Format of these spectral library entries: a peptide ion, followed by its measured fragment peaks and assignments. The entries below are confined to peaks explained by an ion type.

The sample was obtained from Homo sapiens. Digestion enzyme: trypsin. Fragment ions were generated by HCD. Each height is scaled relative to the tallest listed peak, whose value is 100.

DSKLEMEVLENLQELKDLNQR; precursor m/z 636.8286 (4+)
101.071;8% (imm. Q)
102.055;28% (imm. E)
104.053;19% (imm. M)
175.119;7% (y1)
185.164;12% (internal VL-CO)
200.139;11% (internal NL-CO)
213.159;6% (internal VL)
215.139;16% (internal LE-CO)
226.082;7% (internal EN-H2O)
228.134;6% (internal NL)
243.132;16% (internal LE)
244.092;10% (internal EN)
339.166;7% (internal LEN-H2O)
357.175;14% (internal LEN)
426.232;6% (b4-H2O)
444.248;6% (b4)
530.304;22% (y4)
563.305;9% (y9-H2O²⁺)
563.797;14% (y9-NH3²⁺)
572.312;14% (y9²⁺)
573.289;26% (b5)
628.850;19% (y10²⁺)
645.330;30% (y5)
677.357;8% (y11-NH3²⁺)
685.871;59% (y11²⁺)
704.326;20% (b6)
741.389;23% (y12-H2O²⁺)
741.884;31% (y12-NH3²⁺)
750.391;100% (y12²⁺)
756.374;16% (b13-H2O²⁺)
773.425;27% (y6)
798.428;10% (y13-NH3²⁺)
806.933;88% (y13²⁺)
815.354;14% (b7-H2O)
833.368;60% (b7)
856.464;23% (y14²⁺)
886.509;18% (y7)
914.430;9% (b8-H2O)
932.435;42% (b8)
1015.552;20% (y8)
1143.612;13% (y9)
Estimated probability: 99%

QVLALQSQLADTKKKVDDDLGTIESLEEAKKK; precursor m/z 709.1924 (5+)
129.102;88% (y1-H2O)
130.086;20% (y1-NH3)
147.113;34% (y1)
157.134;36% (internal LA-CO)
185.128;28% (internal LA)
198.087;21% (internal QS-H2O)
200.139;83% (a2)
216.097;43% (internal QS)
228.134;33% (b2)
242.150;35% (internal LQ)
275.208;35% (y2)
323.208;21% (b3-H2O)
324.192;100% (b3-NH3)
329.182;19% (internal LQS)
341.218;19% (b3)
394.244;35% (b4-H2O)
395.227;41% (b4-NH3)
507.329;32% (b5-H2O)
587.836;20% (y10²⁺)
603.385;33% (y5)
635.389;33% (b6-H2O)
714.417;19% (y6-H2O)
723.396;20% (b7-NH3)
732.423;60% (y6)
792.441;22% (y21³⁺)
792.776;35% (y21³⁺+i)
845.513;31% (y7)
854.465;37% (y23³⁺)
892.159;30% (y24³⁺)
932.538;75% (y8)
934.846;23% (y25³⁺)
963.856;39% (y26³⁺)
1006.536;29% (y27³⁺)
1044.238;23% (y28³⁺)
1061.588;78% (y9)
1332.748;41% (y12)
Estimated probability: 99%

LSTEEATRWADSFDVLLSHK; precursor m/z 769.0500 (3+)
110.072;15% (imm. H)
120.081;27% (imm. F)
129.103;10% (y1-H2O)
159.092;14% (imm. W)
173.129;50% (a2)
201.124;46% (b2)
203.103;13% (internal TE-CO)
213.088;11% (internal TE-H2O)
225.098;15% (internal SH)
231.098;32% (internal TE)
266.161;11% (y2-H2O)
284.170;47% (y2)
371.205;45% (y3)
484.289;44% (y4)
523.293;11% (y9²⁺)
528.749;10% (b9-H2O²⁺)
597.372;53% (y5)
696.447;31% (y6)
702.349;45% (y18³⁺)
763.037;9% (prec-H2O³⁺)
763.387;12% (prec-NH3³⁺)
811.471;45% (y7)
837.935;30% (y14²⁺)
873.446;47% (y15²⁺)
888.438;11% (b8)
928.973;14% (y16-H2O²⁺)
937.978;86% (y16²⁺)
958.550;11% (y8)
1002.500;76% (y17²⁺)
1002.988;44% (b18-NH3²⁺)
1045.568;44% (y9)
1053.019;88% (y18²⁺)
1074.529;10% (b9)
1087.524;14% (y19-H2O²⁺)
1096.536;100% (y19²⁺)
1160.583;54% (y10)
1231.618;16% (y11)
Estimated probability: 90%